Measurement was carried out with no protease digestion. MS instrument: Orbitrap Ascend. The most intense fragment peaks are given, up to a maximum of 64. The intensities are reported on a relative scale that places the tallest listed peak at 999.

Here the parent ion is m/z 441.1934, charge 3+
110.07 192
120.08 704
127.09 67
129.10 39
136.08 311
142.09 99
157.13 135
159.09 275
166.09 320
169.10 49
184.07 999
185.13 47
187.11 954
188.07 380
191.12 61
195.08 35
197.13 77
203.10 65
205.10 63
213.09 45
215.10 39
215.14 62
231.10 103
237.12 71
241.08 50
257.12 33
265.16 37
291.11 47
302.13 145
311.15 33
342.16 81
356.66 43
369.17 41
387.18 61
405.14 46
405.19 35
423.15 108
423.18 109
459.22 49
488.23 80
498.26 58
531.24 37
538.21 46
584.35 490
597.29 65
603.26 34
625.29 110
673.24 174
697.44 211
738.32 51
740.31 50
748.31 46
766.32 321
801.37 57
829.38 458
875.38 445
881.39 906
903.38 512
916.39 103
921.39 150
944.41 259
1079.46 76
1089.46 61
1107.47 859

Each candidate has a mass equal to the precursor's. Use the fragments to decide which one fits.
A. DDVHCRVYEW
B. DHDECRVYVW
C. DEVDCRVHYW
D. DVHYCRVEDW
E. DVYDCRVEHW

Option E: DVYDCRVEHW. Series b and y, matched ions: 1 for A, 1 for B, 1 for C, 3 for D and 6 for E.

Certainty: near certain, 99%
Ion assignments: 205.10 [y(1) +W], 342.16 [y(2) +H], 829.38 [y(6)], 944.41 [y(7) +D], 1107.47 [y(8) +Y], 215.10 [b(2) +DV], 1089.46 [y(8)-H2O], 187.11 [a(2)], 488.23 [int CRVE], 538.21 [int YDCR], 110.07 [imm. H], 136.08 [imm. Y], 159.09 [imm. W]